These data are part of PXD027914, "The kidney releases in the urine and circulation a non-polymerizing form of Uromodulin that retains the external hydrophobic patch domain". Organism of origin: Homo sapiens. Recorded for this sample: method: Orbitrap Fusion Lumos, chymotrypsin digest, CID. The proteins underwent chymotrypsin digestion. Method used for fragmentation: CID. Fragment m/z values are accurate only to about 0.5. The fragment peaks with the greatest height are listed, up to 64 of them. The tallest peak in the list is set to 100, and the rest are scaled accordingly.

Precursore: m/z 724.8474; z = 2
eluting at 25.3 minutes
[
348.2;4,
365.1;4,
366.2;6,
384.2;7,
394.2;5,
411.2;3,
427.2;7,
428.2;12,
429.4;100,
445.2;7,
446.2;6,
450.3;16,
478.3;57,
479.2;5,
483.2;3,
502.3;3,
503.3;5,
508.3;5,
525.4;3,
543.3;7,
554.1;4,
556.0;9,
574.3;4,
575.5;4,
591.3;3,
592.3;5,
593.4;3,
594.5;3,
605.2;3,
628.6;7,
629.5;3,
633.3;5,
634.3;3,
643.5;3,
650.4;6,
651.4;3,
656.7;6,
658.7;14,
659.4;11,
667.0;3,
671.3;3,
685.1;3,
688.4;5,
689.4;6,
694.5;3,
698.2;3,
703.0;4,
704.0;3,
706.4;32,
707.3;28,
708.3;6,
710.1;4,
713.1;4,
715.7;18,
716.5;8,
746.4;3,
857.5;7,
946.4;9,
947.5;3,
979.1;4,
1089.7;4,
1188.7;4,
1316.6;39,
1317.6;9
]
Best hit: GTGASEAEKTGAQEL
Confidence: low
Observed mass: 1447.680 Da
Ions assigned:
ion	m/z
y8-H2O++	429.4
b6	503.3
b7	574.3
b14++	659.4
precursor-H2O++	715.7
y7	746.4
y8-H2O	857.5
y9	946.4
y9 isotope	947.5
b13	1188.7